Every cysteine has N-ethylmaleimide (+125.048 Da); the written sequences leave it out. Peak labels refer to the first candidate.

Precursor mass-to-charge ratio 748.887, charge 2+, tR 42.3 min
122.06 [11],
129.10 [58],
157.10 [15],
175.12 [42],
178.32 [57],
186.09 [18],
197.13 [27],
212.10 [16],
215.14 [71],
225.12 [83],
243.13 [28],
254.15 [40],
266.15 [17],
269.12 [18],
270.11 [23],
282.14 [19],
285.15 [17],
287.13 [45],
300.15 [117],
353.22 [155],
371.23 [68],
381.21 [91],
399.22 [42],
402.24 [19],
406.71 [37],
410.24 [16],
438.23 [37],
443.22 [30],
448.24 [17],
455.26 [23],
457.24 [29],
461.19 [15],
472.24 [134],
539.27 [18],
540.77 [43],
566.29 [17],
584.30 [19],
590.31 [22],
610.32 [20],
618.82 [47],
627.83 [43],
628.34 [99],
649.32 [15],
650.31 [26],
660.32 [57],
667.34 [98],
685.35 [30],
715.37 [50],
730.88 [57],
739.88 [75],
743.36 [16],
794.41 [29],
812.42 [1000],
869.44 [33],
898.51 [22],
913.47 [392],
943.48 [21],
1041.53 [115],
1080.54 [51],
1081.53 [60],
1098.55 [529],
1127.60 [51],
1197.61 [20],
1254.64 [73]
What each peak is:
* 812.42 = y7
* 1098.55 = y10
* 913.47 = y8
* 300.15 = b3
* 1041.53 = y9
* 628.34 = y5
* 667.34 = b7-H2O
* 381.21 = b4-H2O
* 225.12 = b2-H2O
* 739.88 = parent-H2O²⁺
* 1254.64 = y12
* 215.14 = a2
* 371.23 = a4
* 1081.53 = y10-NH3
* 129.10 = int GV-CO
* 1080.54 = y10-H2O
* 715.37 = y6
* 618.82 = y12-H2O²⁺
* 287.13 = int GQT
* 627.83 = y12²⁺
* 540.77 = y10-H2O²⁺
* 175.12 = y1
* 399.22 = b4
* 406.71 = y7²⁺
* 438.23 = b5-H2O
* 869.44 = b9
* 685.35 = b7
* 794.41 = y7-H2O
* 457.24 = y8²⁺
* 243.13 = b2
* 590.31 = y11-H2O²⁺
* 1197.61 = y11
* 402.24 = y3
* 584.30 = b6
* 282.14 = b3-H2O
* 186.09 = int GQ
* 269.12 = int GQT-H2O
* 566.29 = b6-H2O
* 448.24 = y8-H2O²⁺
* 285.15 = int VGQ
* 157.10 = int GV
Ranked matches:
1. ELGVGQTPSPEQVR, probability 0.99
Mods: none
Elemental formula: C63H105N19O23
Theoretical neutral mass: 1495.7631 Da
Precursor neutral mass: 1495.759 Da
Stretches of unproven order: E1-L2, P10-E11, Q12-V13

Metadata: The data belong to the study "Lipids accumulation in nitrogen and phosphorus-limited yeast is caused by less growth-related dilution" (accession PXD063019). The study covers Yarrowia lipolytica and Rhodotorula toruloides. Experimental condition: strain: IFO0880; material: cells; method: label-free data-dependent acquisition, Orbitrap Fusion Lumos. Digest: trypsin. The fragmentation method was HCD.